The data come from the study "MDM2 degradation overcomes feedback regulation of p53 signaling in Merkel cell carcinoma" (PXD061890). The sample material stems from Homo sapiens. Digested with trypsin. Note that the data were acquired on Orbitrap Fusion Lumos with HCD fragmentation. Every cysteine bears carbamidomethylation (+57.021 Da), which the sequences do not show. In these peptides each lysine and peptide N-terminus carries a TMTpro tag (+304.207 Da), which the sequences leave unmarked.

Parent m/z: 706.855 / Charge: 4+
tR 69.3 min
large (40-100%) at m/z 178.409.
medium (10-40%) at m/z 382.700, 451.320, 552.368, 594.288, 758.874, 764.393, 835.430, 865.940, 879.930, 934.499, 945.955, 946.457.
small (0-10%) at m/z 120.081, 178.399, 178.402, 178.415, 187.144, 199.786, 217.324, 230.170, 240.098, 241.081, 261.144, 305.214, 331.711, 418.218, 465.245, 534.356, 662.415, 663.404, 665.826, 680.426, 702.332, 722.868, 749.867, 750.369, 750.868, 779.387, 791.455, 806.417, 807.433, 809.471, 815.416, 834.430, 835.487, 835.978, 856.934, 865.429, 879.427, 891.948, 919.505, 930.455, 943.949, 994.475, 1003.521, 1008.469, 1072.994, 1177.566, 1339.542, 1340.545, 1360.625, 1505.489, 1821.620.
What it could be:
- CELGAVCTIINAEEEEQTK and a sodium ion in place of a proton (+21.982 Da), position not fixed by the fragments (0.90)
Organism: Homo sapiens | Measured neutral mass: 2823.391 Da
Assignments:
* 451.320 = y1
* 552.368 = y2
* 680.426 = y3
* 809.471 = y4
* 702.332 = y9^2
* 758.874 = y10^2
* 815.416 = y11^2
* 865.940 = y12^2
* 945.955 = y13^2
* 465.245 = b1
* 594.288 = b2
* 764.393 = b4
* 835.430 = b5
* 934.499 = b6
* 534.356 = y2-H2O
* 662.415 = y3-H2O
* 663.404 = y3-NH3
* 331.711 = y3-H2O^2
* 791.455 = y4-H2O
* 749.867 = y10-H2O^2
* 806.417 = y11-H2O^2
* 856.934 = y12-H2O^2
* 1177.566 = b8-H2O
* 807.433 = a5
* 305.214 = tag ion
* 750.369 = y10-H2O^2 iso1
* 750.868 = y10-H2O^2 iso2
* 946.457 = y13^2 iso1